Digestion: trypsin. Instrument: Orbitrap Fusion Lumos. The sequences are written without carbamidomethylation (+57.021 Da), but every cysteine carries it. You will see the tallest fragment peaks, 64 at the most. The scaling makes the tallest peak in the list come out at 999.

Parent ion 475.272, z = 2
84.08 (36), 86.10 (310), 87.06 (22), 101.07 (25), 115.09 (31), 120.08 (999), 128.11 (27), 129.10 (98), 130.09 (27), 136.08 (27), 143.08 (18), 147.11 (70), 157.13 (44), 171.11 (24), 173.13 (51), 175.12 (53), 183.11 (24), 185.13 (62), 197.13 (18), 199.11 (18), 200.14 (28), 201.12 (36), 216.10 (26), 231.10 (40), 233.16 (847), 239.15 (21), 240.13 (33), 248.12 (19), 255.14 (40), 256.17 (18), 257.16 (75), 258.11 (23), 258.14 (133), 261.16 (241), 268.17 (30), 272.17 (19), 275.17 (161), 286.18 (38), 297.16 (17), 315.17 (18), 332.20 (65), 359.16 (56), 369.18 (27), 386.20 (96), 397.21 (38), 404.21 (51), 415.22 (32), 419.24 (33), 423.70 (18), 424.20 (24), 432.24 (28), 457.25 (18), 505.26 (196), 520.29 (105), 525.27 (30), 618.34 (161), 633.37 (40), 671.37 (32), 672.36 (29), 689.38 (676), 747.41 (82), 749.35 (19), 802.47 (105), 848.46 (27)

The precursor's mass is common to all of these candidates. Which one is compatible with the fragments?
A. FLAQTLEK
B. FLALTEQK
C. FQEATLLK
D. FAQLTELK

B. Matched b and y ion counts: 6 for A, 9 for B, 2 for C and 2 for D.

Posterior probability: 99%
Peak annotations: {"imm. F": 120.08, "a2": 233.16, "y6": 689.38, "imm. L/I": 86.10, "b2": 261.16, "y4": 505.26, "y5": 618.34, "y2": 275.17, "y2-NH3": 258.14, "y7": 802.47, "y1-H2O": 129.10, "y3-H2O": 386.20, "y2-H2O": 257.16, "y1": 147.11, "b3": 332.20, "int LA": 185.13, "int TEQ": 359.16, "y3": 404.21, "int LA-CO": 157.13, "int TE": 231.10, "int ALT": 286.18, "imm. K-NH3": 84.08, "y6-H2O": 671.37, "int ALTE": 415.22, "int ALT-H2O": 268.17, "y6-NH3": 672.36, "y1-NH3": 130.09, "imm. Q": 101.07, "int EQ": 258.11}
Likely interfering peptide: VTNITFPR, charge 2, m/z 474.27; its peaks: y1 175.12, b2 201.12, y2 272.17, b3 315.17, y3 419.24, y4 520.29, y5 633.37, y6 747.41, y7 848.46